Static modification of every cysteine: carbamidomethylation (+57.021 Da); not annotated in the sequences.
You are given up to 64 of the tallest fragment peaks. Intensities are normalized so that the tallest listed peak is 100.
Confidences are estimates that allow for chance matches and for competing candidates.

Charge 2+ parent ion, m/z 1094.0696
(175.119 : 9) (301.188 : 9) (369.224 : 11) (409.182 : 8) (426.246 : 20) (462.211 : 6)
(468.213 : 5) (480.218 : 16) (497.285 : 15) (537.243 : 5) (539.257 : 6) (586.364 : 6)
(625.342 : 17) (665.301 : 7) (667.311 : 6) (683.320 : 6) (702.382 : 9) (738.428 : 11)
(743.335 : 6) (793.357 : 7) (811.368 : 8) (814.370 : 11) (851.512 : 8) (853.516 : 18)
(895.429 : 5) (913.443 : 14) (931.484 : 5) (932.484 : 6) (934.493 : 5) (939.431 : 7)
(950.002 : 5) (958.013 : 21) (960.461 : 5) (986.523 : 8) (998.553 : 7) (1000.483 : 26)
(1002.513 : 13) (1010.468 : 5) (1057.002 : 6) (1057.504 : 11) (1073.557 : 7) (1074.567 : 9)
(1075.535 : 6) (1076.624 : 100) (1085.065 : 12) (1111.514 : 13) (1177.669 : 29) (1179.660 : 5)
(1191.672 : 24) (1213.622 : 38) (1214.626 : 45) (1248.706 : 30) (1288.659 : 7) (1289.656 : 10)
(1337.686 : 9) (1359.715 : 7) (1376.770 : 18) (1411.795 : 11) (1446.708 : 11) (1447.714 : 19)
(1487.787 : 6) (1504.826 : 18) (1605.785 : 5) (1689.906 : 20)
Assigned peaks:
y1: 175.119
y3: 369.224
b6-H2O: 409.182
y4: 426.246
b7-H2O: 480.218
y5: 497.285
b8-H2O: 537.243
internal PGAGQQ: 539.257
y6: 625.342
b9-H2O: 665.301
y7: 738.428
b10-H2O: 793.357
b10: 811.368
y8: 851.512
b11: 939.431
y20++: 958.013
y21++: 986.523
b12: 1010.468
y11: 1076.624
precursor-H2O++: 1085.065
b13: 1111.514
y12: 1177.669
y13: 1248.706
y14: 1376.770
y15-NH3: 1487.787
y15: 1504.826
y17: 1689.906
Suggested sequence: AGSGPGAGQQQATPGALLQAGPPR
Reliability: 0.99
Modifications: none | Calculated mass: 2186.1192 Da | Precursor mass error: +2.5 ppm | Intensity explained: 52% | Bonds covered: 15 of 23 | Protein match: U5 small nuclear ribonucleoprotein 40 kDa protein (SNRNP40, Q96DI7) | Residues: 28-51 | Precursor neutral mass: 2186.125 Da | Order not fixed by the main ion series: A1-S3, P5-A7, G8-Q9, P14-A16

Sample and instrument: The sample was sourced from Homo sapiens. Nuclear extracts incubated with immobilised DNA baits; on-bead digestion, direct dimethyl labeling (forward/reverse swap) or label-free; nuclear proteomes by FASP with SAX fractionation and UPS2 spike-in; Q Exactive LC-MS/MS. Recorded for this sample: material: peripheral blood mononuclear cell nuclear extract; treatment: none (nuclear proteome); extract: nuclear extract, FASP digest; method: label-free, SAX fractionation; fraction: SAX pH 11. How were the ions fragmented? By HCD.